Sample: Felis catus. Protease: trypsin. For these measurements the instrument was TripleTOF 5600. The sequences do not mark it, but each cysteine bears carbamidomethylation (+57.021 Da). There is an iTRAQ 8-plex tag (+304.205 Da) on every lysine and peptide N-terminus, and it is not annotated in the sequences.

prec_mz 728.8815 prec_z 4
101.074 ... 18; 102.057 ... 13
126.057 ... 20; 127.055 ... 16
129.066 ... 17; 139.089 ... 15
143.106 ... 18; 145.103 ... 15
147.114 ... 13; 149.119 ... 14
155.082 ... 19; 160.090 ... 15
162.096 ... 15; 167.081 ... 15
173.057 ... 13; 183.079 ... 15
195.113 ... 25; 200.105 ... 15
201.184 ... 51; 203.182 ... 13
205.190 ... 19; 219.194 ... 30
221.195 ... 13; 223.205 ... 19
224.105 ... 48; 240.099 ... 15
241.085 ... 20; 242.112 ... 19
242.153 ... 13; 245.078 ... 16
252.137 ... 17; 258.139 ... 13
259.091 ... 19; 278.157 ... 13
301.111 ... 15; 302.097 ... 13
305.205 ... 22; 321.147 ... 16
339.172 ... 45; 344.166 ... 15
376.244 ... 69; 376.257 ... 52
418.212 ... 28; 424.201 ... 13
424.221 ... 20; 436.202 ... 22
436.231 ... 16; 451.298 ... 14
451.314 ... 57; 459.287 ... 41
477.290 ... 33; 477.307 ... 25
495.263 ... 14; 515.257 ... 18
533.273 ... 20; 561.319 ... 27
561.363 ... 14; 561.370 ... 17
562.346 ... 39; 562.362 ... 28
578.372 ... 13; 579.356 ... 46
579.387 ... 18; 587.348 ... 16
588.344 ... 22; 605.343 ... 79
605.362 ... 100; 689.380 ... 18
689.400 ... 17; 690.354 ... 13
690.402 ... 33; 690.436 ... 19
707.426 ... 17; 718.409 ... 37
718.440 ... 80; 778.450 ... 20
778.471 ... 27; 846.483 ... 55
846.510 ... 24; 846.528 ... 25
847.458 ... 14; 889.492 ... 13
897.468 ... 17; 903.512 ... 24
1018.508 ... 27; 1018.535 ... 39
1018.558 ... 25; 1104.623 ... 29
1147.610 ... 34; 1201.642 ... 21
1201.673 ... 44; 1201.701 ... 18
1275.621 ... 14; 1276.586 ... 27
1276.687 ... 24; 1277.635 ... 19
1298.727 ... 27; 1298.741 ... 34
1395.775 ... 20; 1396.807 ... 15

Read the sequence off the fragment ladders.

Since the precursor at m/z 728.8815 has charge 4+, its neutral mass is 2911.497 Da.

For the y series, read from the C-terminus and start from water plus a proton (19.018):
y1 451.314: +432.296 = K(+304.21)
y2 579.387: +128.073 = Q
y3 707.426: +128.039 = Q
y4 778.471: +71.045 = A
y 1104.623: +326.152 = an unread stretch
y 1201.673: +97.050 = P
y 1298.741: +97.068 = P
y 1395.775: +97.034 = P
Delta (MH+ - last y): 1516.73 = an unread stretch

b series from the N-terminal end, starting value H+ (1.007):
b1 376.244: +375.237 = A with the terminal +304.21
b2 477.290: +101.046 = T
b3 605.362: +128.072 = Q
b4 718.440: +113.078 = L/I
b5 846.510: +128.070 = Q
b6 903.512: +57.002 = G
b7 1018.558: +115.046 = D
b8 1147.610: +129.052 = E

From b 1147.610, y 1395.775 and the neutral mass: 370.13 = an unread stretch

The steps fix ATQLQGDE(370.13 Da)PPP(326.152 Da)AQQK, where a mass stands for residues that they leave open. L is written for L/I.

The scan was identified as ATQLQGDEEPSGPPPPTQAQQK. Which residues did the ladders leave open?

370.13: EPSG, 370.149 by calculation
326.152: PTQ, 326.159 by calculation
Peptide mass: 2911.514 Da (calculated).

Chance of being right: 99%
Ion assignments: 242.112: internal-PSG | 301.111: internal-QGD | 302.097: internal-GDE | 376.244: b1 | 451.314: y1 | 459.287: b2-H2O | 477.290: b2 | 533.273: internal-PSGPPP | 561.363: y2-H2O | 562.346: y2-NH3 | 579.387: y2 | 587.348: b3-H2O | 605.362: b3 | 689.400: y10-H2O++ | 690.402: y3-NH3 | 707.426: y3 | 718.409: y11-NH3++ | 718.440: b4 | 778.471: y4 | 846.510: b5 | 889.492: y5-NH3 | 903.512: b6 | 1018.558: b7 | 1104.623: y7 | 1147.610: b8 | 1201.673: y8 | 1298.741: y9 | 1395.775: y10